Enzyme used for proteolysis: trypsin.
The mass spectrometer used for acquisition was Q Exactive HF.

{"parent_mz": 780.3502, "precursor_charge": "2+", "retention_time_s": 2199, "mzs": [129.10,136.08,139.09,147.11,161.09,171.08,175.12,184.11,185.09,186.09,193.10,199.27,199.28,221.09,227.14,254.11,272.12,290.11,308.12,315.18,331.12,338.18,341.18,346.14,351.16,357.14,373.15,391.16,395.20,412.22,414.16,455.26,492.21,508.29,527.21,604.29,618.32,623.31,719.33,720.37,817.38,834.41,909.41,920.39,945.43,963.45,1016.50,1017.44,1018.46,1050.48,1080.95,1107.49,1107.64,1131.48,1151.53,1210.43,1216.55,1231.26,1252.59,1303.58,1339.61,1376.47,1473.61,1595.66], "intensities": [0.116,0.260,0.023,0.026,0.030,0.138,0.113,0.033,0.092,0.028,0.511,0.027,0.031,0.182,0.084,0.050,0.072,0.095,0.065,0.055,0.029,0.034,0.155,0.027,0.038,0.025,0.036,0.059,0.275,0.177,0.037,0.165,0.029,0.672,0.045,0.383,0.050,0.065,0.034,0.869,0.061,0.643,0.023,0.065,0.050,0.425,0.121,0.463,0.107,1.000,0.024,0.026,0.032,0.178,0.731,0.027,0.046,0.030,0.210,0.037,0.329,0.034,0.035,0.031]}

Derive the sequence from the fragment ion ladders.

The neutral mass is 1558.686 Da for the 2+ precursor at m/z 780.3502.

From the C-terminus, the y series, with water plus one proton (19.018) as its origin:
y1 175.12: +156.10 = R
y2 338.18: +163.06 = Y
y3 395.20: +57.02 = G
y4 508.29: +113.09 = L/I
y5 623.31: +115.02 = D
y6 720.37: +97.06 = P
y7 834.41: +114.04 = N
y8 963.45: +129.04 = E
y9 1050.48: +87.03 = S
y10 1151.53: +101.05 = T
y11 1252.59: +101.06 = T
y12 1339.61: +87.02 = S
Gap between the last y ion and the whole peptide (MH+): 220.08 = a gap consistent with G + Y

b ladder, read from the N-terminal end, beginning with a proton (1.007):
b2 221.09: +220.08 = a gap consistent with G + Y
b3 308.12: +87.03 = S

From these steps alone: [gap 220.08]STTSENPDLGYR. Each L may be isoleucine.

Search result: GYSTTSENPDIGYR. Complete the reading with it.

Gap 220.08 -> GY (220.085)
Whole peptide: calculated 1558.690 Da, measured 1558.686.

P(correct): 99%
Peak assignments: 175.12 -> y_1 | 338.18 -> y_2 | 395.20 -> y_3 | 508.29 -> y_4 | 623.31 -> y_5 | 720.37 -> y_6 | 834.41 -> y_7 | 963.45 -> y_8 | 1050.48 -> y_9 | 1151.53 -> y_10 | 1252.59 -> y_11 | 1339.61 -> y_12 | 221.09 -> b_2 | 308.12 -> b_3 | 817.38 -> y_7-NH3 | 945.43 -> y_8-H2O | 290.11 -> b_3-H2O | 391.16 -> b_4-H2O | 492.21 -> b_5-H2O | 193.10 -> a_2 | 331.12 -> internal SEN | 136.08 -> imm Y